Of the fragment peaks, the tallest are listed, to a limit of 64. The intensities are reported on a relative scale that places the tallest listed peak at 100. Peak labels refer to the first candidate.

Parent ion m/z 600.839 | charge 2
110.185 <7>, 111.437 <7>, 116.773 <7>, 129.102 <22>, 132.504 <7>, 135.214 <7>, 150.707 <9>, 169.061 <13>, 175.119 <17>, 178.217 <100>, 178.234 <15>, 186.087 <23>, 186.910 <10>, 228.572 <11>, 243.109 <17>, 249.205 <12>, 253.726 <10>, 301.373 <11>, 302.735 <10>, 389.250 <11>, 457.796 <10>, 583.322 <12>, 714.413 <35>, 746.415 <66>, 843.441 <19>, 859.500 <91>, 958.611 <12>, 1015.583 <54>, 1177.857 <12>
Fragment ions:
175.119,y1 +R
746.415,y5
859.500,y6 +L
1015.583,y8 +GV
186.087,b2 +GQ
243.109,b3 +G
169.061,b2-17
Assignment: GQGVLSEK(+114.04)LR (prob. 99%)
Modifications: a diglycine remnant of ubiquitin on K8; Matched intensity: 44%; Backbone bonds with an ion: 5 of 9; Source protein: Isoform 2 of Receptor expression-enhancing protein 2 (REEP2, Q9BRK0-2); Organism: Homo sapiens; Order not fixed by the main ion series: G1-Q2, S6-L9

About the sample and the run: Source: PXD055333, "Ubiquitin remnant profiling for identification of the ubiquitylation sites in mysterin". Sample origin: Homo sapiens. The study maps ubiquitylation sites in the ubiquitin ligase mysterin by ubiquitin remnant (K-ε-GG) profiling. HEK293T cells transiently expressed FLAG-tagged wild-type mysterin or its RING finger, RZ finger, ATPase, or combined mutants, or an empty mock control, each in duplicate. Conditions of this sample: strain: HEK293T; material: cells; genotype: mysterin wild type overexpression; extract: K-ε-GG ubiquitin remnant peptide enrichment. The protease used was trypsin. Instrument: Orbitrap Fusion Lumos, HCD.